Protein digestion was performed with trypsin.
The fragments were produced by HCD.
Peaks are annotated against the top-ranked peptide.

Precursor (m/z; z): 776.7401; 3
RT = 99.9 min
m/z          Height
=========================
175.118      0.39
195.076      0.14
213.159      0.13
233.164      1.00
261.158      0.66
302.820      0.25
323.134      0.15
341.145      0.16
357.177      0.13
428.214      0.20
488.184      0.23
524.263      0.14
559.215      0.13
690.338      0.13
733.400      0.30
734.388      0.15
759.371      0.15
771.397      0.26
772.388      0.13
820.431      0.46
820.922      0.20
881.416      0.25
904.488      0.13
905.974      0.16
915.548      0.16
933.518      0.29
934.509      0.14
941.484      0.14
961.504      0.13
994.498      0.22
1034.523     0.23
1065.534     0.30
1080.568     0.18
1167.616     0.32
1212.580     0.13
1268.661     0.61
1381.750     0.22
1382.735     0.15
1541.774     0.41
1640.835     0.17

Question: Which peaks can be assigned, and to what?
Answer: y1 175.118 | internal LV 213.159 | a2 233.164 | b2 261.158 | internal DAGL 357.177 | y6 733.400 | y13++ 771.397 | y7 820.431 | y14++ 820.922 | y16++ 905.974 | y8 933.518 | y17++ 941.484 | y19++ 1034.523 | y9 1080.568 | y10 1167.616 | y11 1268.661 | y12 1381.750 | y13 1541.774 | y14 1640.835

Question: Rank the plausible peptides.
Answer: LFADAGLVC(cam)ITSFISPFAKDR (99%)

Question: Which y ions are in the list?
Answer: y1, y6, y7, y8, y9, y10, y11, y12, y13, y14, y16, y17 and y19.

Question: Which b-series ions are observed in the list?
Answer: b2.

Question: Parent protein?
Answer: Bifunctional 3'-phosphoadenosine 5'-phosphosulfate synthase 2 (Papss2, O88428), residues 110 to 130 (shared; other genes: 1).